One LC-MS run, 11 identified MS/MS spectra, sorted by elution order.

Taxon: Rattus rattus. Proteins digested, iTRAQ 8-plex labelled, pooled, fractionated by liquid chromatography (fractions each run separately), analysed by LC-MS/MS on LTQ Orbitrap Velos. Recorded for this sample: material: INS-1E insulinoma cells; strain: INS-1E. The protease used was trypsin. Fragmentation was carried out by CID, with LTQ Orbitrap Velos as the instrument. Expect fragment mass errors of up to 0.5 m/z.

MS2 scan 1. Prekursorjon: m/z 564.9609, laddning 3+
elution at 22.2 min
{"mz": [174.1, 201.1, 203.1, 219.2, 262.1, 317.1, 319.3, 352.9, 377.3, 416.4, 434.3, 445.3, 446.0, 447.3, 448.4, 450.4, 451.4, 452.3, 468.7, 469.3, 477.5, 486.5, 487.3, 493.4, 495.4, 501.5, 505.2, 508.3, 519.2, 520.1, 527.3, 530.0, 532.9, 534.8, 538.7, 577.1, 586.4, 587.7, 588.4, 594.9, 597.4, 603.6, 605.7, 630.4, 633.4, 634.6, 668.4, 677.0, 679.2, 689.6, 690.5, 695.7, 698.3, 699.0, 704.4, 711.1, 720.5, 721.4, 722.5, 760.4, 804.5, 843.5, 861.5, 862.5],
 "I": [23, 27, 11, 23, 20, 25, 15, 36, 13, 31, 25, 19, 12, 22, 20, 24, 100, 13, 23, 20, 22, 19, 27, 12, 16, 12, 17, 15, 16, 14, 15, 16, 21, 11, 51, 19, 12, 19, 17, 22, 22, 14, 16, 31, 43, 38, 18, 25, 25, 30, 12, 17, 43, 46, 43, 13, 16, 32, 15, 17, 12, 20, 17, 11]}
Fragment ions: 416.4 -> y3 +LQR, 487.3 -> y4 +A, 588.4 -> y5 +T, 861.5 -> y8 +GDT, 495.4 -> y9²⁺ +Q, 630.4 -> y12²⁺ +QAA, 434.3 -> b1 +[iTRAQ8plex]-E, 633.4 -> b3 +QA, 704.4 -> b4 +A, 352.9 -> b4²⁺, 445.3 -> b6²⁺ +QG, 469.3 -> y4-H2O, 804.5 -> y7 or a5, 862.5 -> y8+i
Proposed peptides:
#1 [iTRAQ8plex]-EQAAQGDTTALQR, 0.90
Intensity explained: 24%; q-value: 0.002; From protein: Utrophin (Utrn, G3V7L1); Measured neutral mass: 1691.861 Da

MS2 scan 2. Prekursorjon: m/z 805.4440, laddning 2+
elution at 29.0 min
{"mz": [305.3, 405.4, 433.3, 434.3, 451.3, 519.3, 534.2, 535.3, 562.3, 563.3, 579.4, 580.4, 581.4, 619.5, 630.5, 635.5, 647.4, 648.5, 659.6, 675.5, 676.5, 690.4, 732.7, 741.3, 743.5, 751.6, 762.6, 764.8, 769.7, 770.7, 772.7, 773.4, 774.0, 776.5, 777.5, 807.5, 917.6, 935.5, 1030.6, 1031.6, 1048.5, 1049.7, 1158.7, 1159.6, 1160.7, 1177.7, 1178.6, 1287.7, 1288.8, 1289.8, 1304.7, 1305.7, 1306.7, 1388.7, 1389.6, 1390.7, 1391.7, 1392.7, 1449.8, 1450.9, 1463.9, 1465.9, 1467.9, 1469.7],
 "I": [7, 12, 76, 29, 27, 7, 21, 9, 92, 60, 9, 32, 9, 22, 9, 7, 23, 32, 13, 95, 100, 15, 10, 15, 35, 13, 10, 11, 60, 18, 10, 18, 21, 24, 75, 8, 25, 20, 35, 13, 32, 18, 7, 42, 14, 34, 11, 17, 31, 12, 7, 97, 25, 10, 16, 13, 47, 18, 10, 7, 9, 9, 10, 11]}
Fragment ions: 451.3 -> y1 +K[iTRAQ8plex], 580.4 -> y2 +E, 935.5 -> y5 +EPE, 1048.5 -> y6 +L, 1177.7 -> y7 +E, 433.3 -> b1 +[iTRAQ8plex]-Q, 562.3 -> b2 +E, 675.5 -> b3 +L, 1030.6 -> b6 +EPE, 1159.6 -> b7 +E, 405.4 -> a1, 534.2 -> a2, 647.4 -> a3, 776.5 -> a4, 581.4 -> y2+i, 1049.7 -> y6+i, 1178.6 -> y7+i
Proposed peptides:
#1 [iTRAQ8plex]-QELEPEEK[iTRAQ8plex], 0.95
Intensity explained: 37%; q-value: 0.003; Measured neutral mass: 1608.873 Da

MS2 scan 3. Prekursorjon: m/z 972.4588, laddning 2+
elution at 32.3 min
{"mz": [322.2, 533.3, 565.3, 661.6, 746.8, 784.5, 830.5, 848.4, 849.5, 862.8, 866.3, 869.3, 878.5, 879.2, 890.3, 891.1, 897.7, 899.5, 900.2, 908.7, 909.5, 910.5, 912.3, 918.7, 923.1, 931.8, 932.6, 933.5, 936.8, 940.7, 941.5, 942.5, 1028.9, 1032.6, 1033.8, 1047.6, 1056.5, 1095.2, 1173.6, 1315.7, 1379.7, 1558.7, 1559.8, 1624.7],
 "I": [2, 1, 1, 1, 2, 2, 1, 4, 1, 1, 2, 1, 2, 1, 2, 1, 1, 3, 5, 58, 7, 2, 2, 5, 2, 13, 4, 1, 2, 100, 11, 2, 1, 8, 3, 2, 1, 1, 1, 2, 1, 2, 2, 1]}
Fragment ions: 1032.6 -> b6, 899.5 -> b5-H2O, 1033.8 -> b6+i
Proposed peptides:
#1 [iTRAQ8plex]-VEEVRDAM[Oxidation]ENEM[Oxidation]R, 0.90
Intensity explained: 5%; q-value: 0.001; From protein: MICOS complex subunit Mic60 (Immt, Q3KR86); Measured neutral mass: 1942.903 Da

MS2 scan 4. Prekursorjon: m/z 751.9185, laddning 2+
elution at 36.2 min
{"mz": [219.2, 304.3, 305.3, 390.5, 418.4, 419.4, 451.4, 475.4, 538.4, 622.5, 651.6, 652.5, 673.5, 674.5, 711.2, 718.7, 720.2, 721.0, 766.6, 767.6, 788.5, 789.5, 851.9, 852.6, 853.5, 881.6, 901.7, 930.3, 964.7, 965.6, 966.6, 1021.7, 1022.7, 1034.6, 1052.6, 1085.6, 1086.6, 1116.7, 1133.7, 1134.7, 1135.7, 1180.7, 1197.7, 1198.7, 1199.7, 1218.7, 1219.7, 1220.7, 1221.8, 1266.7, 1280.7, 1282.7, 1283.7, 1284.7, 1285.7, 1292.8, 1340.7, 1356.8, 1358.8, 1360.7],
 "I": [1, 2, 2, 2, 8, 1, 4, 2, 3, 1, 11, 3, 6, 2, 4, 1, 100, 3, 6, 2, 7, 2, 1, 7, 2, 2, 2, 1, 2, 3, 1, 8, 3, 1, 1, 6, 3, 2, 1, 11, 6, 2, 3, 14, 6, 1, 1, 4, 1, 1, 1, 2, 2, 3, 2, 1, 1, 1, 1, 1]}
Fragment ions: 451.4 -> y1 +K[iTRAQ8plex], 538.4 -> y2 +S, 651.6 -> y3 +L, 766.6 -> y4 +D, 1085.6 -> y7 +GM[Oxidation]D, 418.4 -> b1 +[iTRAQ8plex]-L, 475.4 -> b2 +G, 852.6 -> b5 +M[Oxidation]DD, 965.6 -> b6 +L, 1052.6 -> b7 +S, 419.4 -> b1+i, 652.5 -> y3+i, 767.6 -> y4+i, 853.5 -> b5+i, 966.6 -> b6+i, 1086.6 -> y7+i
Proposed peptides:
#1 [iTRAQ8plex]-LGM[Oxidation]DDLSK[iTRAQ8plex], 0.90
Intensity explained: 22%; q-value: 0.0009; From protein: Sister chromatid cohesion protein PDS5 homolog B (Pds5b, Q6TRW4); Measured neutral mass: 1501.822 Da

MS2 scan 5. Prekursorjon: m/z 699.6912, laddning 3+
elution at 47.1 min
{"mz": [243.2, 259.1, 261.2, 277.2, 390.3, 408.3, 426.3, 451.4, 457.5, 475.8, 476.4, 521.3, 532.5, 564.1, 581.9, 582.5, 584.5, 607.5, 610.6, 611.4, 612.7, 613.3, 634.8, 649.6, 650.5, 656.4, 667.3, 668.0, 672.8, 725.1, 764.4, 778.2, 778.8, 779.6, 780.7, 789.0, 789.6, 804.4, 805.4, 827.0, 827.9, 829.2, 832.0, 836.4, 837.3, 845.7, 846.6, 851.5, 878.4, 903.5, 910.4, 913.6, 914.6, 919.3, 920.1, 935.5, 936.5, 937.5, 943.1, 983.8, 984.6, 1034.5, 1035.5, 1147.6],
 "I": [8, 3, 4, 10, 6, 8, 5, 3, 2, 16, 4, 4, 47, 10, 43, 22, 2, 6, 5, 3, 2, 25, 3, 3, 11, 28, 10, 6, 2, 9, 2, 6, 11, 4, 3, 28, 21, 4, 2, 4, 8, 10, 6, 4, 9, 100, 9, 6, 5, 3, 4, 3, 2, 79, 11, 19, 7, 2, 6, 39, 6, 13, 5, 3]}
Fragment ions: 261.2 -> y2 +EI, 408.3 -> y3 +M[Oxidation], 521.3 -> y4 +L, 764.4 -> y6 +DQ, 878.4 -> y7 +N, 935.5 -> y8 +G, 1034.5 -> y9 +V, 1147.6 -> y10 +I, 851.5 -> b4, 426.3 -> b4²⁺, 475.8 -> b5²⁺ +V, 532.5 -> b6²⁺ +I, 581.9 -> b7²⁺ +V, 610.6 -> b8²⁺ +G, 667.3 -> b9²⁺ +N, 725.1 -> b10²⁺ +D, 789.0 -> b11²⁺ +Q, 845.7 -> b12²⁺ +L, 919.3 -> b13²⁺ +M[Oxidation], 983.8 -> b14²⁺ +E, 243.2 -> y2-H2O, 936.5 -> y8+i, 1035.5 -> y9+i
Proposed peptides:
#1 [iTRAQ8plex]-RM[Oxidation]NEVIVGNDQLM[Oxidation]EI, 0.99
Intensity explained: 62%; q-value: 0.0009; From protein: Translation initiation factor eIF2B subunit gamma (Eif2b3, P70541); Measured neutral mass: 2096.052 Da

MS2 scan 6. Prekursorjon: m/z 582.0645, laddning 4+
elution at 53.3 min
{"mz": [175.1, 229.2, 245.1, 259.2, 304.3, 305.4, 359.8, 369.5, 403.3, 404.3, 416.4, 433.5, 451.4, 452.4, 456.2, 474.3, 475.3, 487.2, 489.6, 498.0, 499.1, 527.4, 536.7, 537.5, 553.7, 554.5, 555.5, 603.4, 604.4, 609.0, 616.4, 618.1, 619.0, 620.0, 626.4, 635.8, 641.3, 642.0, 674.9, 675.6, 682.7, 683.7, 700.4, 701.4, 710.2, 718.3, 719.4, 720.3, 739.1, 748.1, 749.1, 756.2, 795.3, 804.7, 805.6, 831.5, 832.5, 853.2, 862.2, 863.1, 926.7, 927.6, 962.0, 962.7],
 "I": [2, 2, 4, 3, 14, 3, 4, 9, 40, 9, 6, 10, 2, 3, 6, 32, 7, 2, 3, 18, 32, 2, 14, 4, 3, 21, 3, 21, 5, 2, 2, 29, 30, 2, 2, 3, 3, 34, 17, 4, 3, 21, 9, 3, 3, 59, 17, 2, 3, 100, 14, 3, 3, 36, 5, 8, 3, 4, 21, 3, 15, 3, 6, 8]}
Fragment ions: 175.1 -> y1 +R, 304.3 -> y2 +E, 403.3 -> y3 +V, 474.3 -> y4 +A, 603.4 -> y5 +E, 718.3 -> y6 +D, 831.5 -> y7 +L, 416.4 -> y7²⁺, 369.5 -> b1²⁺ +[iTRAQ8plex]-K[iTRAQ8plex], 433.5 -> b2²⁺ +Q, 498.0 -> b3²⁺ +E, 554.5 -> b4²⁺ +L, 619.0 -> b5²⁺ +E, 683.7 -> b6²⁺ +E, 748.1 -> b7²⁺ +E, 804.7 -> b8²⁺ +L, 862.2 -> b9²⁺ +D, 926.7 -> b10²⁺ +E, 700.4 -> y6-H2O, 404.3 -> y3+i, 475.3 -> y4+i, 604.4 -> y5+i, 719.4 -> y6+i, 832.5 -> y7+i
Proposed peptides:
#1 [iTRAQ8plex]-K[iTRAQ8plex]QELEEELDEAVER, 0.99
Intensity explained: 67%; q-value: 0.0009; From protein: Neuroendocrine convertase 2 (Pcsk2, P28841); Measured neutral mass: 2324.229 Da

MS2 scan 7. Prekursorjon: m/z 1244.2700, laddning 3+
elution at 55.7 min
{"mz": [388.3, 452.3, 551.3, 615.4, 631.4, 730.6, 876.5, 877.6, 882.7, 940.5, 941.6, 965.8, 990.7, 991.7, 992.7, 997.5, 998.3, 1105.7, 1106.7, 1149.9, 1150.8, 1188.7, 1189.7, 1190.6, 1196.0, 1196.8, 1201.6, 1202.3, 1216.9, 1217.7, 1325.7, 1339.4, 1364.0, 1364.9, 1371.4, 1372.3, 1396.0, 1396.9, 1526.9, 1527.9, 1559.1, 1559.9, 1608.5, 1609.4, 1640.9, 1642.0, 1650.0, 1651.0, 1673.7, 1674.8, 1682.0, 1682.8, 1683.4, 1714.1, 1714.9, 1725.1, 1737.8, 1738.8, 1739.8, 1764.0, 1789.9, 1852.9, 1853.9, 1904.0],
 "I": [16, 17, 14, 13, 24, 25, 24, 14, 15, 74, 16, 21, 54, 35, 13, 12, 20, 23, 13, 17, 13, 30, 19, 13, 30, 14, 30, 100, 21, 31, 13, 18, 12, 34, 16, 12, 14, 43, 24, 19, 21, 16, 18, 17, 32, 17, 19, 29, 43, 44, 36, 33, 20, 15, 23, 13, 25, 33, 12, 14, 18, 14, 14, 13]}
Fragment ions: 631.4 -> y6, 730.6 -> y7 +V, 990.7 -> y9 +FI, 1105.7 -> y10 +D, 1651.0 -> y14, 551.3 -> y14³⁺, 1737.8 -> y15 +S, 1852.9 -> y16 +D, 1559.1 -> y24²⁺, 452.3 -> b1 +[iTRAQ8plex]-M[Oxidation], 615.4 -> b2 +Y, 940.5 -> b5 +PID, 1764.0 -> b9, 882.7 -> b9²⁺, 997.5 -> b11²⁺ +DD, 1371.4 -> b17²⁺, 1188.7 -> a7, 941.6 -> b5+i, 991.7 -> y9+i, 1106.7 -> y10+i, 1738.8 -> y15+i, 1853.9 -> y16+i
Proposed peptides:
#1 [iTRAQ8plex]-M[Oxidation]YPIDFEK[iTRAQ8plex]DDDSNFHM[Oxidation]DFIVAASNLR, 0.90
Intensity explained: 35%; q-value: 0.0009; From protein: Ubiquitin-like modifier-activating enzyme 1 (Uba1, Q5U300); Measured neutral mass: 3729.788 Da

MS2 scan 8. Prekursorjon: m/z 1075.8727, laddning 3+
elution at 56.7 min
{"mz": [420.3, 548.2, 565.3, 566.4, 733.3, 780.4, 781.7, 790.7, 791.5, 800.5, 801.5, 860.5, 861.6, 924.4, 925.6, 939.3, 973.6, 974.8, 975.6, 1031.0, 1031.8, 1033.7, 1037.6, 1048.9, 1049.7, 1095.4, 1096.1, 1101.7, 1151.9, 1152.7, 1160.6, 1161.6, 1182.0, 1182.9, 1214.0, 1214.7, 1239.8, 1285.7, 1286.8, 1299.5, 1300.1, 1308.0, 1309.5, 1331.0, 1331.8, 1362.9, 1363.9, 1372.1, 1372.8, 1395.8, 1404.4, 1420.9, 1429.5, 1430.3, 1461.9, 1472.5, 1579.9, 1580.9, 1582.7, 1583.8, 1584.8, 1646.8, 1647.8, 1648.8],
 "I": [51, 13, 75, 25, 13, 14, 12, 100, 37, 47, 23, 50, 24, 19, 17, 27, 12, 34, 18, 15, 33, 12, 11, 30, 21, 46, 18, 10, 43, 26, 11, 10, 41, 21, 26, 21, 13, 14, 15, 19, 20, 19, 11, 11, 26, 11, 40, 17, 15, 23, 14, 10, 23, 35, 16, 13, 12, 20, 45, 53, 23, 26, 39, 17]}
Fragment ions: 565.3 -> y4, 924.4 -> y7 +PM[Oxidation]D, 1037.6 -> y8 +L, 1646.8 -> y14, 1214.0 -> y20²⁺, 420.3 -> b1 +[iTRAQ8plex]-D, 548.2 -> b2 +Q, 800.5 -> b4 +HD, 1579.9 -> b10, 790.7 -> b10²⁺, 939.3 -> b13²⁺ +PAE, 974.8 -> b14²⁺ +A, 1031.0 -> b15²⁺ +L, 1095.4 -> b16²⁺ +Q, 1151.9 -> b17²⁺ +L, 566.4 -> y4+i, 801.5 -> b4+i
Proposed peptides:
#1 [iTRAQ8plex]-DQHDTFFLRDPAEALQLPM[Oxidation]DYVQR, 0.99
Intensity explained: 37%; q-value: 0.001; Measured neutral mass: 3224.596 Da

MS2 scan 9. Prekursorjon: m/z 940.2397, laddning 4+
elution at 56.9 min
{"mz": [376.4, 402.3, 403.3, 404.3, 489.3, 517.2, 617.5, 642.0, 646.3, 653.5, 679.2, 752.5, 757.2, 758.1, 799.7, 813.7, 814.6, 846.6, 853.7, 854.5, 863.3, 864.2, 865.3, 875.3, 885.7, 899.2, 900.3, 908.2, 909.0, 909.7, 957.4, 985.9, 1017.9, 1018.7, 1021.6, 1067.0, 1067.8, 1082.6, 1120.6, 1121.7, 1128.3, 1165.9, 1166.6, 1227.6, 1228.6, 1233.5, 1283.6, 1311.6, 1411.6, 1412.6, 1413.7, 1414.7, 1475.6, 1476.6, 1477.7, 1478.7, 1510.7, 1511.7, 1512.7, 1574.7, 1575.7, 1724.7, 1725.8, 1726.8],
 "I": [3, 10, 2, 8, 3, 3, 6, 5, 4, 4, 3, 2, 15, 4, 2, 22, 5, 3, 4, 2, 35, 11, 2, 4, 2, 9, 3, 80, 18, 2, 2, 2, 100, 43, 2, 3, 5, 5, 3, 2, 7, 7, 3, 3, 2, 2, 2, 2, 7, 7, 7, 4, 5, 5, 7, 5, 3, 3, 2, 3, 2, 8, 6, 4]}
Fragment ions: 653.5 -> y3 +TTK[iTRAQ8plex], 752.5 -> y4 +V, 1017.9 -> y16²⁺, 1067.0 -> y17²⁺ +V, 376.4 -> b1 +[iTRAQ8plex]-A, 489.3 -> b2 +I, 617.5 -> b3 +Q, 957.4 -> b7, 1120.6 -> b8 +Y, 1283.6 -> b9 +Y, 757.2 -> b11²⁺ +ND, 813.7 -> b12²⁺ +L, 1724.7 -> b13 +V, 863.3 -> b13²⁺, 1121.7 -> b8+i, 1725.8 -> b13+i
Proposed peptides:
#1 [iTRAQ8plex]-AIQPDAGYYNDLVPPIGM[Oxidation]LNNPM[Oxidation]NAVTTK[iTRAQ8plex], 0.90
Intensity explained: 39%; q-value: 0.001; From protein: WD repeat domain 33 (Wdr33, A0ABK0M1Z4); Measured neutral mass: 3756.930 Da

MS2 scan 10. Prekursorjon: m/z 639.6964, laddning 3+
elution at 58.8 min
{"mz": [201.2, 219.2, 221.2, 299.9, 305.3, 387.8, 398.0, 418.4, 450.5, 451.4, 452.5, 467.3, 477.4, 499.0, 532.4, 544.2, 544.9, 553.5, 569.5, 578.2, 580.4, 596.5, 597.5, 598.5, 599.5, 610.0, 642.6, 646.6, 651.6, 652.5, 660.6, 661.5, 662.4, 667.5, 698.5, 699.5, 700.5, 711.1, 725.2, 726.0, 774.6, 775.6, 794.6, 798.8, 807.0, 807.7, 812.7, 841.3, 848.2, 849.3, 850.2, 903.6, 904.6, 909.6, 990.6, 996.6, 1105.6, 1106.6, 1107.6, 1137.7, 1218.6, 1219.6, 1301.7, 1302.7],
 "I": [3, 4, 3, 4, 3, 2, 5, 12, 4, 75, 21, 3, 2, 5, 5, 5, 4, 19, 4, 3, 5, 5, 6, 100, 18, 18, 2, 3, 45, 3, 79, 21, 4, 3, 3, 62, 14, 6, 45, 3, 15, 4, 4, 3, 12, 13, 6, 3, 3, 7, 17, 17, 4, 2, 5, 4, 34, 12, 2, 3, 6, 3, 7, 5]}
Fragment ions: 451.4 -> y1 +K[iTRAQ8plex], 598.5 -> y2 +F, 299.9 -> y2²⁺, 699.5 -> y3 +T, 812.7 -> y4 +L, 418.4 -> b1 +[iTRAQ8plex]-L, 532.4 -> b2 +N, 774.6 -> b4 +EL, 903.6 -> b5 +E, 990.6 -> b6 +S, 1105.6 -> b7 +D, 553.5 -> b7²⁺, 1218.6 -> b8 +L, 610.0 -> b8²⁺, 660.6 -> b9²⁺ +T, 580.4 -> y2-H2O, 794.6 -> y4-H2O, 909.6 -> y5-H2O, 996.6 -> y6-H2O, 651.6 -> b9-H2O²⁺, 725.2 -> b10-H2O²⁺, 599.5 -> y2+i, 700.5 -> y3+i, 775.6 -> b4+i, 904.6 -> b5+i, 1106.6 -> b7+i, 1219.6 -> b8+i
Proposed peptides:
#1 [iTRAQ8plex]-LNELESDLTFK[iTRAQ8plex], 0.99
Intensity explained: 75%; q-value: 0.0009; From protein: Pyridoxal-dependent decarboxylase domain-containing protein 1 (Pdxdc1, A0A1W2Q6L1); Measured neutral mass: 1916.067 Da

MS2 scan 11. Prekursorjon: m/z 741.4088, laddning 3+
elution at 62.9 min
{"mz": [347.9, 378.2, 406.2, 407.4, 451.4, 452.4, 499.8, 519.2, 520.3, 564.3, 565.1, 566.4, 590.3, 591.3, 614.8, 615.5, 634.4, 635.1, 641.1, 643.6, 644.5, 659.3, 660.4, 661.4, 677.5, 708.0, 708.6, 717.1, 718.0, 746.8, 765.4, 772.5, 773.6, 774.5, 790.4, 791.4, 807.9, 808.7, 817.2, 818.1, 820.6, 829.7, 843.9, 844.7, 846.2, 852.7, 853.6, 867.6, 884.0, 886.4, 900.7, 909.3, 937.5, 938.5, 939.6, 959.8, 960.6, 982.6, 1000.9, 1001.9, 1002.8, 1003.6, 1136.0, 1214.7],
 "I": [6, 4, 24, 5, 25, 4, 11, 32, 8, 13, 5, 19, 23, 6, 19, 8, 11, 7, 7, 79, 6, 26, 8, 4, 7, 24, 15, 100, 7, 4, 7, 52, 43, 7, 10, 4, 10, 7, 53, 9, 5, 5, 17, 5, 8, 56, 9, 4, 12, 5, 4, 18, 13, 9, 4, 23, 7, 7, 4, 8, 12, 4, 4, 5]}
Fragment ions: 451.4 -> y1 +K[iTRAQ8plex], 566.4 -> y2 +D, 499.8 -> y3²⁺ +K[iTRAQ8plex], 643.6 -> y6²⁺ +GTE, 717.1 -> y7²⁺ +F, 817.2 -> y9²⁺ +SI, 852.7 -> y10²⁺ +A, 909.3 -> y11²⁺ +L, 406.2 -> b3 +[Acetyl]-AEY, 519.2 -> b4 +L, 590.3 -> b5 +A, 790.4 -> b7 +SI, 937.5 -> b8 +F, 708.0 -> y7-H2O²⁺, 659.3 -> b6-H2O, 378.2 -> a3, 407.4 -> b3+i, 452.4 -> y1+i, 520.3 -> b4+i, 591.3 -> b5+i, 660.4 -> b6-H2O+i, 791.4 -> b7+i, 938.5 -> b8+i
Proposed peptides:
#1 [Acetyl]-AEYLASIFGTEK[iTRAQ8plex]DK[iTRAQ8plex], 0.99
Intensity explained: 58%; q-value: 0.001; Measured neutral mass: 2221.205 Da